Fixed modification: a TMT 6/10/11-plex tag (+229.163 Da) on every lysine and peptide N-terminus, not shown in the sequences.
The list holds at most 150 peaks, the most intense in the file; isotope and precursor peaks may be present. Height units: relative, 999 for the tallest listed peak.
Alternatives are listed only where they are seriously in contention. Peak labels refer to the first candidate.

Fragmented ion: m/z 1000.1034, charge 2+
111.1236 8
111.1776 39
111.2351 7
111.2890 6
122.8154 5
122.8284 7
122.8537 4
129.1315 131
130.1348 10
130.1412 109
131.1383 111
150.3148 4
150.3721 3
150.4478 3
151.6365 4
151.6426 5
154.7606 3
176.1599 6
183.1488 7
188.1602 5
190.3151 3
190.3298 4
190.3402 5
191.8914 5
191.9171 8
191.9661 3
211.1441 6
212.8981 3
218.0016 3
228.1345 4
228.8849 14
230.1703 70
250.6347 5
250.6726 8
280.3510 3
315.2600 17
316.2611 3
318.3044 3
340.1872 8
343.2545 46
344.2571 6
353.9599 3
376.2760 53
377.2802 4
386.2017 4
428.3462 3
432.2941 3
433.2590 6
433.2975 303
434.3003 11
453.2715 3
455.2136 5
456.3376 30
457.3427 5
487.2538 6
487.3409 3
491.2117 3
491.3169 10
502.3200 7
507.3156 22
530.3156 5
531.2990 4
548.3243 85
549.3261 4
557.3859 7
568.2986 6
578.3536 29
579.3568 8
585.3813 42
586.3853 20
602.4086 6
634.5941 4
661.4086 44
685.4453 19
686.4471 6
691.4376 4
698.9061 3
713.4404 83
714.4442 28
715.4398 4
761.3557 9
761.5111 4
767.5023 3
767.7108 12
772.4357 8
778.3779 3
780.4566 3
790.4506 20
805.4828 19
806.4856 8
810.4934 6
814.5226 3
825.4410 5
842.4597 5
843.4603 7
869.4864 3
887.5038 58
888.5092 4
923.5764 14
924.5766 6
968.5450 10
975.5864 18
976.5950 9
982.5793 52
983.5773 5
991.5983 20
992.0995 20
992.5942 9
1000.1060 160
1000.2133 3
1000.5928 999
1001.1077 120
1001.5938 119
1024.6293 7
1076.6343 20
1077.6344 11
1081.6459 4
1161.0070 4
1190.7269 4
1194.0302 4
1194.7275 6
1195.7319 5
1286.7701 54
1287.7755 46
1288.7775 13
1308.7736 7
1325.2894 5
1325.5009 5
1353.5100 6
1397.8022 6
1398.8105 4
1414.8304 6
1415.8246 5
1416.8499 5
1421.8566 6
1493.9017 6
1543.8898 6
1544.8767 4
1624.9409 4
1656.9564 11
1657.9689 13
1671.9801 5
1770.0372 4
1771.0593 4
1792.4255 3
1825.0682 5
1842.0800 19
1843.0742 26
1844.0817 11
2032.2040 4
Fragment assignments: 129.1315 is reporter; 130.1348 is reporter; 130.1412 is reporter; 131.1383 is reporter; 230.1703 is whole tag; 315.2600 is a1; 316.2611 is a1 13C; 343.2545 is b1; 344.2571 is b1 13C; 376.2760 is y1; 377.2802 is y1 13C; 386.2017 is int(TGIN); 428.3462 is a2; 456.3376 is b2; 457.3427 is b2 13C; 507.3156 is y2; 557.3859 is a3; 578.3536 is y3; 579.3568 is y3 13C; 585.3813 is b3; 586.3853 is b3 13C; 685.4453 is a4; 686.4471 is a4 13C; 691.4376 is y4; 713.4404 is b4; 714.4442 is b4 13C; 772.4357 is y12(2+); 805.4828 is y5; 806.4856 is y5 13C; 810.4934 is b5; 923.5764 is b6; 924.5766 is b6 13C; 975.5864 is y7; 976.5950 is y7 13C; 991.5983 is precursor-17(2+); 992.0995 is precursor-17(2+) 13C; 992.5942 is precursor-17(2+) 13C2; 1000.1060 is precursor(2+); 1024.6293 is b7; 1076.6343 is y8; 1077.6344 is y8 13C; 1081.6459 is b8; 1194.7275 is b9; 1195.7319 is b9 13C; 1286.7701 is y10; 1287.7755 is y10 13C; 1288.7775 is y10 13C2; 1308.7736 is b10; 1397.8022 is y11-17; 1398.8105 is y11-17 13C; 1414.8304 is y11; 1415.8246 is y11 13C; 1421.8566 is b11; 1656.9564 is y13; 1657.9689 is y13 13C
Leading candidate: ILEQPITGINIAMK [99%]
Modifications: only the fixed ones; Mass error: -1.5 ppm; Explained intensity: 38%; Residues the ladder does not order: none

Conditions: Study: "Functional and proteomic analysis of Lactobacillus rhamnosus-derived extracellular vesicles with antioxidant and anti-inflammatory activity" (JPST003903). This sample is of Lacticaseibacillus rhamnosus origin. Experimental condition: strain: BS-Pro-8 (KCTC 15876BP); material: bacterial vesicles (extracellular vesicles and cell-derived vesicles, pooled); method: TMT 6-plex, nano-LC C18, Orbitrap Exploris 480; tmt channels: extracellular vesicles and cell-derived vesicles. The proteins had been digested by trypsin. Fragmented by HCD.